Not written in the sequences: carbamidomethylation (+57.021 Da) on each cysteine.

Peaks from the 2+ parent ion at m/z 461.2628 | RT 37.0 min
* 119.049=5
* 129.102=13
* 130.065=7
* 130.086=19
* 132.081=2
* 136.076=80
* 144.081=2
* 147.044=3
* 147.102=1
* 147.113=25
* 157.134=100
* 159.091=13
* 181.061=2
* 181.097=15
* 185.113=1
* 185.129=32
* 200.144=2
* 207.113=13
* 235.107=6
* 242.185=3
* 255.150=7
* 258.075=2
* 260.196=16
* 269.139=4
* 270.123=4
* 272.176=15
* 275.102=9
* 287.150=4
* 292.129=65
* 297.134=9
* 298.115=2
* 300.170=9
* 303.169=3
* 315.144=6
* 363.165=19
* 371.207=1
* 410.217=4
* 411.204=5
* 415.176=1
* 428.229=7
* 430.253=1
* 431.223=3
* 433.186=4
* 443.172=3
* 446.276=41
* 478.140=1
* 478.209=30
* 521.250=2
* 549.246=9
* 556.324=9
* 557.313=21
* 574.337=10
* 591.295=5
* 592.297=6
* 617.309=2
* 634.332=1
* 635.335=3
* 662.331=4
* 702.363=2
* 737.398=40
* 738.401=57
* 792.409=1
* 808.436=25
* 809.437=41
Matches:
  LAYQWLK, almost certain, 99%
Modified residues: none | Precursor mass error: -1.0 ppm | From protein: HEPACAM family member 2 (HEPACAM2, A8MVW5) | Species: Homo sapiens | Order not fixed by the main ion series: none
What each peak is: y1 (147.11), y2 (260.20), y3 (446.28), y4 (574.34), y5 (737.40), y6 (808.44), b2 (185.13), b5 (662.33), y1-18 (129.10), y1-17 (130.09), y2-18 (242.19), y4-18 (556.32), y4-17 (557.31), a2 (157.13), a5 (634.33), int(AY-28) (207.11), int(AY) (235.11), int(WL-28) (272.18), int(QW-28) (287.15), int(YQ) (292.13), int(WL) (300.17), int(QW) (315.14), int(AYQ) (363.17), int(QWL) (428.23), int(YQW) (478.21), int(AYQW) (549.25), int(YQWL) (591.30), immonium Y (136.08), immonium W (159.09)

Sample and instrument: This sample is of Homo sapiens origin. The proteins underwent trypsin digestion. Which fragmentation method? HCD.